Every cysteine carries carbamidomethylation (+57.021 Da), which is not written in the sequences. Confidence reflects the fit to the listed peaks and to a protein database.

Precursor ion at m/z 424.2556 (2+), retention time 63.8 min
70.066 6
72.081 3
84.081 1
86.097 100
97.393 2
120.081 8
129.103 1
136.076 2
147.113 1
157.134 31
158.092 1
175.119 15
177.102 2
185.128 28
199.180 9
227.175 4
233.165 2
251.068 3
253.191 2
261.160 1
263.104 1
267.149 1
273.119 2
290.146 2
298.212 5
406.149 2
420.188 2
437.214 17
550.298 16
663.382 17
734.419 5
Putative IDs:
#1 LALLFDR: low
#2 IALLFDR: very low
#3 LAILFDR: very low
These differ only by I and L, which have the same mass.
Interpreted peaks under the best match:
86.097	L/I immonium
157.134	a2
185.128	b2
437.214	y3
663.382	y5
550.298	y4
175.119	y1
199.180	internal LL-CO
120.081	F immonium
734.419	y6
298.212	b3
227.175	internal LL
420.188	y3-NH3
290.146	y2
233.165	internal LF-CO
273.119	y2-NH3
263.104	internal FD
158.092	y1-NH3
261.160	internal LF

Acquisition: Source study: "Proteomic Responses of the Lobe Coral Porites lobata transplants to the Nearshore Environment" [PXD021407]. This sample is of Porites lobata origin. Conditions of this sample: material: coral fragment; extract: host S9 post-mitochondrial protein fraction, tryptic digest. Proteins were proteolysed with trypsin. For these measurements the instrument was Q Exactive and fragmentation was done by HCD.